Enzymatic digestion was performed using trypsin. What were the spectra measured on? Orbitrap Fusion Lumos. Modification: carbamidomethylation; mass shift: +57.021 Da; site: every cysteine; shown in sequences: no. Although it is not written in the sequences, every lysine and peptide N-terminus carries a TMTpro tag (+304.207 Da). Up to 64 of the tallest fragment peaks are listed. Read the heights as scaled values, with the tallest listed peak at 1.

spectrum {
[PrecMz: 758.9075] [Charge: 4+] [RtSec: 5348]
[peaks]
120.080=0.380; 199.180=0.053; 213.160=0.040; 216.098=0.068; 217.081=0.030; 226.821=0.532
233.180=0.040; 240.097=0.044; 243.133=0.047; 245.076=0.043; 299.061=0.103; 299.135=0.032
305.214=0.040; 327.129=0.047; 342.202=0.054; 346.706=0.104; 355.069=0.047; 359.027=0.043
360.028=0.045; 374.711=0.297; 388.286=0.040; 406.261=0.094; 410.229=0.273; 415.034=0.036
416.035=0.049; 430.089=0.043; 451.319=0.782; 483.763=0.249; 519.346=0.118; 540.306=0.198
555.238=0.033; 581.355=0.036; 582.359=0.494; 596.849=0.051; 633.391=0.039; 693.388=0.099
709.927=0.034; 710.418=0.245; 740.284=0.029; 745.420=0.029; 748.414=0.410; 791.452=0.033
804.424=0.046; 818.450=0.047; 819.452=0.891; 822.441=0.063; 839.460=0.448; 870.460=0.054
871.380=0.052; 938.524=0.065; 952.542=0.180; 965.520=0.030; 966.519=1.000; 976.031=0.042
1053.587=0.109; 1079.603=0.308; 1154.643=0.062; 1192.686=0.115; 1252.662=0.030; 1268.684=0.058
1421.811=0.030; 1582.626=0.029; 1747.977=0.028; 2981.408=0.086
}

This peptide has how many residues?
Peptide length = 21 residues.

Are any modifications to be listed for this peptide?
No, none.

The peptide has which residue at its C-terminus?
That is lysine (K).

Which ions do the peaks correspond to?
120.08 is immonium F; 216.10 is internal-SQ; 217.08 is internal-ES; 243.13 is internal-IE; 245.08 is internal-DE; 305.21 is whole tag; 342.20 is internal-ILD; 406.26 is b1; 451.32 is y1; 519.35 is b2; 582.36 is y2; 633.39 is b3; 693.39 is y3-NH3; 710.42 is y3; 748.41 is b4; 791.45 is a5; 819.45 is b5; 822.44 is y4-NH3; 839.46 is y4; 938.52 is a6; 952.54 is y5; 966.52 is b6; 1053.59 is y6; 1079.60 is b7; 1154.64 is y7; 1192.69 is b8; 1268.68 is y8

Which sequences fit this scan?
TLNDAFIILDESQNTTIEQMK (near certain)